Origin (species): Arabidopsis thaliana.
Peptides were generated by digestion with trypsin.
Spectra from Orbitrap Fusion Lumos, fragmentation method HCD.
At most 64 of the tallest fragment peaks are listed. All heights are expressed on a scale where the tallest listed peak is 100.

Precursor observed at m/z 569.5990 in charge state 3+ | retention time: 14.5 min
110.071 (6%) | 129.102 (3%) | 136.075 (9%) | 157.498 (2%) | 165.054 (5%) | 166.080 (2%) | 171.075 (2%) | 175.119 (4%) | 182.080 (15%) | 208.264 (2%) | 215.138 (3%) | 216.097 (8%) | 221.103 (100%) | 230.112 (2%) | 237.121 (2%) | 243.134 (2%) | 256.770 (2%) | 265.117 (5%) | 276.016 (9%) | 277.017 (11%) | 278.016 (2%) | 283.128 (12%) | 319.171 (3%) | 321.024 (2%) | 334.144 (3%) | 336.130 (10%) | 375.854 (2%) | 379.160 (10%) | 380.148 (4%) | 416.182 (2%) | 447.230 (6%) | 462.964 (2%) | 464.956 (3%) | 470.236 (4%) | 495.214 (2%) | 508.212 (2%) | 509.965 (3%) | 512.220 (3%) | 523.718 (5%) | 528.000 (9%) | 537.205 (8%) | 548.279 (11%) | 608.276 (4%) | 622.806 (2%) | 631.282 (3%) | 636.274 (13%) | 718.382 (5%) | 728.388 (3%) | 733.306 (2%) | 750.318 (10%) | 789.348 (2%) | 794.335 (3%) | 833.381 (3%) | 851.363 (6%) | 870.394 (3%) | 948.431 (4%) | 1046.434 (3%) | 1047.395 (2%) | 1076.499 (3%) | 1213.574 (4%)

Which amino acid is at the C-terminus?
That is arginine (R).

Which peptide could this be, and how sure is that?
IENHHQDDGLTQSGR (99%)

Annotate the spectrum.
110.071: imm H | 175.119: y1 | 215.138: a2 | 243.134: b2 | 319.171: y3 | 447.230: y4 | 495.214: b8^2 | 523.718: b9^2 | 548.279: y5 | 718.382: y7 | 948.431: y9 | 1046.434: b9 | 1076.499: y10 | 1213.574: y11

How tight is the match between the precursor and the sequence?
Referenced to the computed m/z of 569.5996, the error is -1.0 ppm.

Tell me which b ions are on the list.
b2, b8 and b9.

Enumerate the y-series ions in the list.
y1, y3, y4, y5, y7, y9, y10 and y11.

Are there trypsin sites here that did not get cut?
There are none.